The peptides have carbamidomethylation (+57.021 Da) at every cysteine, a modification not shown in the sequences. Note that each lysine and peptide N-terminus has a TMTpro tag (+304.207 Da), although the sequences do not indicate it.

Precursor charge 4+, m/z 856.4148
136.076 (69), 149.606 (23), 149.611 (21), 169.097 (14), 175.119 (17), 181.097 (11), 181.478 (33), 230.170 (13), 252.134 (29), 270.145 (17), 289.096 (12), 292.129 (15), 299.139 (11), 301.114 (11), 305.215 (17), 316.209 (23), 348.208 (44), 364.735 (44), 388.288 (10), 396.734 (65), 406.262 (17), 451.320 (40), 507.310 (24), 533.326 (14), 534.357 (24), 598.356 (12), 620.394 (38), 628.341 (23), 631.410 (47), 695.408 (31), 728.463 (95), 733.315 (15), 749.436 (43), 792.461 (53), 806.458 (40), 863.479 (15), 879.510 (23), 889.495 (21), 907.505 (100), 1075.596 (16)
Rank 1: TTLEGTPATYQGDVYYCAGYDPPM(ox)K
Confidence: 90%
Alternative assignments: none
Chemical formula: C140[13C]14H230N30[15N]4O49S2; Precursor mass error: -1.2 ppm; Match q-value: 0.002; Measured neutral mass: 3421.630 Da; Residues whose order the peaks leave open: P7-A8, T9-D21
Labelled peaks:
- 907.51: b6
- 728.46: y4-CH4SO
- 136.08: imm Y
- 396.73: y4++
- 792.46: y4
- 631.41: y3-CH4SO
- 348.21: y3++
- 364.74: y4-CH4SO++
- 749.44: b4
- 451.32: y1
- 806.46: b5
- 620.39: b3
- 695.41: y3
- 252.13: internal TPA-H2O
- 507.31: b2
- 534.36: y2-CH4SO
- 879.51: a6
- 316.21: y3-CH4SO++
- 889.50: b6-H2O
- 270.15: internal TPA
- 406.26: b1
- 305.22: whole tag
- 1075.60: b8
- 292.13: internal YQ
- 169.10: internal PA
- 289.10: internal CAG
- 598.36: y2
- 301.11: internal QGD

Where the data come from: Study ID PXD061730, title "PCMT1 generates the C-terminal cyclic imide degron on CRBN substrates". Species in the dataset: Homo sapiens and Mus musculus. Experimental condition: run type: fraction series; material: hippocampus; tmt channels: wild type and Crbn knockout mice (4 each); fraction: 4. The peptides result from digestion with trypsin. Instrument used: Orbitrap Eclipse. Fragmentation used: HCD.